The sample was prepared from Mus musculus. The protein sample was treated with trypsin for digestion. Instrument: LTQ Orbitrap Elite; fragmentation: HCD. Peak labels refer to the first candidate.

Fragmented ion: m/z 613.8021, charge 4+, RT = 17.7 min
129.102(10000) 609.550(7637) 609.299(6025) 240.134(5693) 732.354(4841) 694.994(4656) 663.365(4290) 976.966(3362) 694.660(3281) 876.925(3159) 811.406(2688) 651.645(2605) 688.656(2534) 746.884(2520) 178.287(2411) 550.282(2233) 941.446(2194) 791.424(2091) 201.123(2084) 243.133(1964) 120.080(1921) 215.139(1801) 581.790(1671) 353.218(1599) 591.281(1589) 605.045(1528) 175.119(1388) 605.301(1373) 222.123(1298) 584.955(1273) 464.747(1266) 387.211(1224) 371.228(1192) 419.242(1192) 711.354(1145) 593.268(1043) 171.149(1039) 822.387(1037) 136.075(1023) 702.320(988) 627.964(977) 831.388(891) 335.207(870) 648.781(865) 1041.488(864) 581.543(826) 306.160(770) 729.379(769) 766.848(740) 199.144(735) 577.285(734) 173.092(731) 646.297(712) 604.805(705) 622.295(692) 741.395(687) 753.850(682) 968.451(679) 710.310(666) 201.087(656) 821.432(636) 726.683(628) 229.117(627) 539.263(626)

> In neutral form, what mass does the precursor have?
From (m/z − 1.00728) × 4 we get 2451.179 Da.

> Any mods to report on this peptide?
Nope.

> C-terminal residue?
Arginine (R).

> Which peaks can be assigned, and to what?
y1 +R 175.119, y2 +M 306.160, y3 +L 419.242, y4 +M 550.282, y5 +L 663.365, y6 +Q 791.424, y7^2 +H 464.747, y12^2 746.884, y13^2 +E 811.406, y14^2 +M 876.925, y14^3 584.955, y15^2 +E 941.446, y15^3 627.964, y16^2 +A 976.966, y16^3 651.645, y17^2 +E 1041.488, y17^3 694.660, y18^3 +L 732.354, y19^4 +K 581.543, b3 +EKL 371.228, b7 831.388, y16-NH3^2 968.451, b2-H2O 240.134, b3-H2O 353.218, b13-H2O^2 753.850, b14-H2O^2 822.387, precursor-H2O^4 609.299, precursor-NH3^4 609.550, EA-CO internal 173.092, EA internal 201.087, LE-CO internal 215.139, LE internal 243.133, y19^4+i 581.790, y17^3+i 694.994

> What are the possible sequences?
EKLEAEMEAARHEHQLMLMR 99%